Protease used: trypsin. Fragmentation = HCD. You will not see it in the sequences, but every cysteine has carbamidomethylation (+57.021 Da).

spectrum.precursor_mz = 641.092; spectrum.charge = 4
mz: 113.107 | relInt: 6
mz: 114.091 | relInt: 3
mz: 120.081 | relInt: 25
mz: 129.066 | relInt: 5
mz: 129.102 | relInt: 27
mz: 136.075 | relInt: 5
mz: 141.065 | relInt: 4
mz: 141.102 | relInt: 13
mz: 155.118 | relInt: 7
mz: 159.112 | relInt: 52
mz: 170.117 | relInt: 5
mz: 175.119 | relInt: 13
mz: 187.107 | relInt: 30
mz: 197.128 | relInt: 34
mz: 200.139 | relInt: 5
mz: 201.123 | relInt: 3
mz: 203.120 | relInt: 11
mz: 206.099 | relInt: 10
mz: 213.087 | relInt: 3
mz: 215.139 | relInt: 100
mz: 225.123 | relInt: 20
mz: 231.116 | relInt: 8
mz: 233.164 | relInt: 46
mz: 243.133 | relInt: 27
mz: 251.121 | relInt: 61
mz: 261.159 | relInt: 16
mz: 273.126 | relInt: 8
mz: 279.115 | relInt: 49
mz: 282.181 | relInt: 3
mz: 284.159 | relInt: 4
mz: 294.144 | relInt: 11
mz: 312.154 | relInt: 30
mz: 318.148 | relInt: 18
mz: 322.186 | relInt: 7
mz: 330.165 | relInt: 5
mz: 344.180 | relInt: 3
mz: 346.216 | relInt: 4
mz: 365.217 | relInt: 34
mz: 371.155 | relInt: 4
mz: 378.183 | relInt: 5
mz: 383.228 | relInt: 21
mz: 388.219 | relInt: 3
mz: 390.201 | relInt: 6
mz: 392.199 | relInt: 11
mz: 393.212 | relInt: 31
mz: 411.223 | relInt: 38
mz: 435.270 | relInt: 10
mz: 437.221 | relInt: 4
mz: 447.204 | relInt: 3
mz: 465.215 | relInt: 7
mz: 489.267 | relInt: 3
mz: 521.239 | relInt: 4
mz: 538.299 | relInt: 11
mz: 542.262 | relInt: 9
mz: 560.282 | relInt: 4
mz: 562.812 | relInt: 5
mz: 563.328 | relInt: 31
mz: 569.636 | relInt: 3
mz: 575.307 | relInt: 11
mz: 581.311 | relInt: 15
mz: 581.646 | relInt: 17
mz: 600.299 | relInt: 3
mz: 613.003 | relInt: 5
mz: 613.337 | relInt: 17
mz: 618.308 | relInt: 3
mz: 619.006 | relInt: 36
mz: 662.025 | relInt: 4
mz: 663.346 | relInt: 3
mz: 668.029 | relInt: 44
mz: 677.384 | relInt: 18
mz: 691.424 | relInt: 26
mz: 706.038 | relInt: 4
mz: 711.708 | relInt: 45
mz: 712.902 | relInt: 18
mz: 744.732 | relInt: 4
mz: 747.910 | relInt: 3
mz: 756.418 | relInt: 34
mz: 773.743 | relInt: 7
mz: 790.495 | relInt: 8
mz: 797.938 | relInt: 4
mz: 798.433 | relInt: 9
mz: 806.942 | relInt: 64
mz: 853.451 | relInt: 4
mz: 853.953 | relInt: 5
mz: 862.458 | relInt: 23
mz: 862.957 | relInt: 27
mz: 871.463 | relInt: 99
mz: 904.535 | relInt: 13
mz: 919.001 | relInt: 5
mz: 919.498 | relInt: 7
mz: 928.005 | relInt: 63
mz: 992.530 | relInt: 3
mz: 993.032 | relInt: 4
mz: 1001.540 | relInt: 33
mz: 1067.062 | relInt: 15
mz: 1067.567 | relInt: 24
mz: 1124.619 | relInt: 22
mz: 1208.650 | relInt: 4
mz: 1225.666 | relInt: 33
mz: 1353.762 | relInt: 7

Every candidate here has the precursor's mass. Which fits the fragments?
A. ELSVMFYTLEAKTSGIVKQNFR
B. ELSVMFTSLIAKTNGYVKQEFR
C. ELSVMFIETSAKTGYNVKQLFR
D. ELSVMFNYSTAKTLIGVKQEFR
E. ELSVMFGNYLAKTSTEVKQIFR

Best fit: C

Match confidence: 99%
What each peak is: immonium F = 120.081; immonium Y = 136.075; internal-SV-CO = 159.112; y1 = 175.119; internal-SV = 187.107; internal-AK = 200.139; internal-LS = 201.123; internal-VM-CO = 203.120; a2 = 215.139; b2-H2O = 225.123; internal-VM = 231.116; internal-FI-CO = 233.164; b2 = 243.133; internal-MF-CO = 251.121; internal-FI = 261.159; internal-MF = 279.115; b3-H2O = 312.154; internal-SVM = 318.148; y2 = 322.186; b3 = 330.165; internal-IET = 344.180; y5++ = 346.216; internal-VMF = 378.183; internal-TSAK = 388.219; internal-FIE = 390.201; internal-MFI = 392.199; b4-H2O = 411.223; y3 = 435.270; internal-SVMF = 465.215; internal-MFIE = 521.239; y14+++ = 538.299; b5-H2O = 542.262; y9++ = 562.812; y4 = 563.328; y15+++ = 581.311; y15+++ M+1 = 581.646; y10++ = 613.337; y16+++ = 619.006; y17+++ = 668.029; y11++ = 677.384; y5 = 691.424; y18+++ = 711.708; y12++ = 712.902; y19+++ = 744.732; y13-NH3++ = 747.910; y13++ = 756.418; y20+++ = 773.743; y6 = 790.495; y14-H2O++ = 797.938; y14-NH3++ = 798.433; y14++ = 806.942; y15-H2O++ = 862.458; y15-NH3++ = 862.957; y15++ = 871.463; y7 = 904.535; y16-H2O++ = 919.001; y16-NH3++ = 919.498; y16++ = 928.005; y17-H2O++ = 992.530; y17-NH3++ = 993.032; y17++ = 1001.540; y18++ = 1067.062; y18++ M+1 = 1067.567; y9 = 1124.619; y10-NH3 = 1208.650; y10 = 1225.666; y11 = 1353.762